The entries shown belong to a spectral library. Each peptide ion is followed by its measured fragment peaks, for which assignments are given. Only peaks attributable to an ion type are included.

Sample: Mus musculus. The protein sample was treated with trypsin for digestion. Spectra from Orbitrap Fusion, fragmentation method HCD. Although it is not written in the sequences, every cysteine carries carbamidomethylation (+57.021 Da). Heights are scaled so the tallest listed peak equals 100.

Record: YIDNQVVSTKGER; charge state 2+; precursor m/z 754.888
136.075	71	Y immonium
175.119	42	y1
243.109	15	int. NQ
249.160	88	a2
277.155	21	b2
358.136	21	int. DNQ
361.181	23	y3
677.356	67	y6
776.424	100	y7
875.490	81	y8
1100.548	16	y10-NH3
Reliability: near certain, 99%

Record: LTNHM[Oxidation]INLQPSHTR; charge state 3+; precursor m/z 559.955
175.118	11	y1
187.142	3	a2
197.131	3	b2-H2O
200.138	3	int. IN-CO
215.138	4	b2
228.136	3	int. IN
242.147	3	int. LQ
276.166	5	y2
299.158	8	y5 2+
354.674	5	b6-H2O 2+
396.202	3	y3-NH3
412.193	4	b7-NH3 2+
413.223	6	y3
420.704	6	b7 2+
466.236	5	b4
477.250	4	b8 2+
500.252	10	y4
549.279	5	b5-CH4SO
579.304	6	y5-H2O
580.288	10	y5-NH3
597.310	100	y5
613.278	9	b5
708.343	10	b6-H2O
725.366	8	y6
726.369	9	b6
776.402	7	b7-CH4SO
823.375	3	b7-NH3
840.405	18	b7
889.487	4	b8-CH4SO
936.460	3	b8-NH3
953.498	5	b8
Reliability: near certain, 99%

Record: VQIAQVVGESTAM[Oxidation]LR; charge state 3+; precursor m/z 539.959
175.119	62	y1
200.142	16	a2
228.135	65	b2
299.172	23	int. AQV
313.188	33	int. QIA
341.218	23	b3
412.258	31	b4
435.238	35	y3
442.277	26	y4-CH4SO
506.272	33	y4
522.295	15	b5-H2O
523.293	17	b5-NH3
607.320	15	y5
630.360	46	y6-CH4SO
639.381	30	b6
694.364	31	y6
759.396	14	y7-CH4SO
816.424	100	y8-CH4SO
880.422	61	y8
Reliability: near certain, 99%